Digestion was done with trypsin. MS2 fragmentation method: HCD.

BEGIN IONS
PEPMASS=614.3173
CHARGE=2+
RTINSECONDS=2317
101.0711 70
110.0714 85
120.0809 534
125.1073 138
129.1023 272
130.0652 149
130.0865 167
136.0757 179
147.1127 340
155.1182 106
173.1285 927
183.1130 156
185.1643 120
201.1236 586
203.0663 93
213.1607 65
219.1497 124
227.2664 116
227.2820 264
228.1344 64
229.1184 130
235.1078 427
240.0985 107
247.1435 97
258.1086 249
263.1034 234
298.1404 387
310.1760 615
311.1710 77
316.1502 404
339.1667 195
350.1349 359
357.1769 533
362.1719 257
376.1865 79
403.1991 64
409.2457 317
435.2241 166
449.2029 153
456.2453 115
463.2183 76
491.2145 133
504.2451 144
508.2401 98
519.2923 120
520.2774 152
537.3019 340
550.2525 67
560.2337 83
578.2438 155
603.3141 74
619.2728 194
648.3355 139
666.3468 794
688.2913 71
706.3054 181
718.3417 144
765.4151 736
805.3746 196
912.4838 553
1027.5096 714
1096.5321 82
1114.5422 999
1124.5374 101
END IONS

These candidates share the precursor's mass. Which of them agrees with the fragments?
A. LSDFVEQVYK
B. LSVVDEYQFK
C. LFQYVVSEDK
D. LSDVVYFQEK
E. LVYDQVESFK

A. In terms of matched b and y ions, the counts are 12 for A, 4 for B, 2 for C, 6 for D and 4 for E.

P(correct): 0.99
What each peak is:
m/z 101.0711: immonium Q
m/z 120.0809: immonium F
m/z 129.1023: y1-H2O
m/z 130.0865: y1-NH3
m/z 136.0757: immonium Y
m/z 147.1127: y1
m/z 173.1285: a2
m/z 183.1130: b2-H2O
m/z 201.1236: b2
m/z 203.0663: internal SD
m/z 219.1497: internal FV-CO
m/z 228.1344: internal QV
m/z 229.1184: internal VE
m/z 235.1078: internal DF-CO
m/z 240.0985: internal EQ-H2O
m/z 247.1435: internal FV
m/z 258.1086: internal EQ
m/z 263.1034: internal DF
m/z 298.1404: b3-H2O
m/z 310.1760: y2
m/z 316.1502: b3
m/z 339.1667: internal VEQ-H2O
m/z 350.1349: internal SDF
m/z 357.1769: internal VEQ
m/z 362.1719: internal DFV
m/z 376.1865: internal FVE
m/z 409.2457: y3
m/z 435.2241: a4
m/z 449.2029: internal SDFV
m/z 456.2453: internal VEQV
m/z 463.2183: b4
m/z 491.2145: internal DFVE
m/z 504.2451: internal FVEQ
m/z 519.2923: y4-H2O
m/z 520.2774: y4-NH3
m/z 537.3019: y4
m/z 648.3355: y5-H2O
m/z 666.3468: y5
m/z 765.4151: y6
m/z 912.4838: y7
m/z 1027.5096: y8
m/z 1096.5321: y9-H2O
m/z 1114.5422: y9